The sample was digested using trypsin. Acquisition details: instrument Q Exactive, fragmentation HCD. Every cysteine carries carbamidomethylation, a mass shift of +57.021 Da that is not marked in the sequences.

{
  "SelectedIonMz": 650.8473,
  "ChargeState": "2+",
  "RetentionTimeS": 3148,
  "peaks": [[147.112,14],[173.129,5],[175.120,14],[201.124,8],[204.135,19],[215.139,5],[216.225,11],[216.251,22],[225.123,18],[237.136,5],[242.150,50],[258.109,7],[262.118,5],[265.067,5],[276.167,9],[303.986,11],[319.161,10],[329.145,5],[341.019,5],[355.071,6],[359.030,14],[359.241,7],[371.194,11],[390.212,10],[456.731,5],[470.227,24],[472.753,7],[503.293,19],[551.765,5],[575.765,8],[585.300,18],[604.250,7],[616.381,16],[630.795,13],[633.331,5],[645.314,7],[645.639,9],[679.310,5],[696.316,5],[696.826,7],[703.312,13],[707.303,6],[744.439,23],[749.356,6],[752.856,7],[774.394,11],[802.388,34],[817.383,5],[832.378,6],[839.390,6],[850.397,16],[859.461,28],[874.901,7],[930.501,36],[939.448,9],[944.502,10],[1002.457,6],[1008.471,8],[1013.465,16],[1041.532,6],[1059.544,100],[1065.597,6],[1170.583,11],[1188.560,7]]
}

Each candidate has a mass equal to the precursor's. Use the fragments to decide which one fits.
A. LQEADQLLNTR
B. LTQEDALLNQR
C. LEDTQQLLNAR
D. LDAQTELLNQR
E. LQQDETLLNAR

A, that is, LQEADQLLNTR. Tally of matched b and y ions: 11 for A, 2 for B, 1 for C, 1 for D and 3 for E.

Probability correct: 0.99
Labelled peaks:
y1: 175.120
b2-NH3: 225.123
b2: 242.150
internal QE: 258.109
y2: 276.167
internal QEA: 329.145
b3: 371.194
y3: 390.212
y4: 503.293
y10-H2O^2: 585.300
y5: 616.381
y6: 744.439
y7: 859.461
y8: 930.501
y9-H2O: 1041.532
y9: 1059.544
y10-NH3: 1170.583